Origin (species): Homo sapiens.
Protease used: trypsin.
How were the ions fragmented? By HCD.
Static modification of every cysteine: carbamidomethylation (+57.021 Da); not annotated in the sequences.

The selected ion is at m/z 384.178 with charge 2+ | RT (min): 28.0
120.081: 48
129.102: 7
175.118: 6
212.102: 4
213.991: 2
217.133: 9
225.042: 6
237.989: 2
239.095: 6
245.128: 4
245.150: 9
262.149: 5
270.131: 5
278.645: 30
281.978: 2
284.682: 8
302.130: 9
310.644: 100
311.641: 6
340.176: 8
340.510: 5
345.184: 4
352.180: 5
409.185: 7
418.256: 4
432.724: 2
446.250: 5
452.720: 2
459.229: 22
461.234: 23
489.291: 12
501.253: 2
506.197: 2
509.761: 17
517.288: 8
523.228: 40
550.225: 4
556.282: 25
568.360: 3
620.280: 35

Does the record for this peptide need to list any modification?
Yes - oxidation on M4.

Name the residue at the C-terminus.
R, that is, arginine.

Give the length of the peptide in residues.
6 residues long.

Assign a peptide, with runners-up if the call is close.
FPNM[Oxidation]SR (0.99)

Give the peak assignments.
y1 175.118
y2 262.149
y3 409.185
y4 523.228
y5 620.280
y5^2+ 310.644
b2 245.128
y4-CH4SO 459.229
y5-CH4SO 556.282
y5-CH4SO^2+ 278.645
y5-NH3^2+ 302.130
a2 217.133
precursor-CH4SO^2+ 352.180
internal-PN 212.102
immonium F 120.081

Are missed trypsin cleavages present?
Missed sites: 0.